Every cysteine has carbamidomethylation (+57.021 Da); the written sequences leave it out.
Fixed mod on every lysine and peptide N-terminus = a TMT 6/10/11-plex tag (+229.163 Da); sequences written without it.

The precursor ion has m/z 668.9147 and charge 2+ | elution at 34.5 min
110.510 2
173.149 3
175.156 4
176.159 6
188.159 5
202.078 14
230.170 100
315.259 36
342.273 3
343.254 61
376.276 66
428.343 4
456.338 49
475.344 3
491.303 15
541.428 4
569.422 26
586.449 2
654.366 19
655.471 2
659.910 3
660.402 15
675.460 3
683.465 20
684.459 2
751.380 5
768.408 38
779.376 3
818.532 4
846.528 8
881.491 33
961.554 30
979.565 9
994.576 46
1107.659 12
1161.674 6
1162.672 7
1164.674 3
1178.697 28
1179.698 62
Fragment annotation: 376.276 is y1, 491.303 is y2, 654.366 is y3, 768.408 is y4, 881.491 is y5, 994.576 is y6, 343.254 is b1, 456.338 is b2, 569.422 is b3, 683.465 is b4, 846.528 is b5, 961.554 is b6, 751.380 is y4-NH3, 315.259 is a1, 428.343 is a2, 541.428 is a3, 655.471 is a4, 818.532 is a5, 659.910 is parent-H2O++, 660.402 is parent-NH3++, 230.170 is whole tag
Match: ILLNYDK (very strong, 99%)
Modified residues: only the fixed ones
Backbone bonds with an ion: 6 of 6

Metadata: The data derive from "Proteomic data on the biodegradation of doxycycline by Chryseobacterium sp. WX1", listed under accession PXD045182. The sample was obtained from Chryseobacterium sp. P567. Sample conditions: strain: WX1; material: cells; time: 24 h; medium: doxycycline degradation medium. Protein digestion was performed with trypsin. The instrument in this experiment was Orbitrap Exploris 480; ions were fragmented by HCD.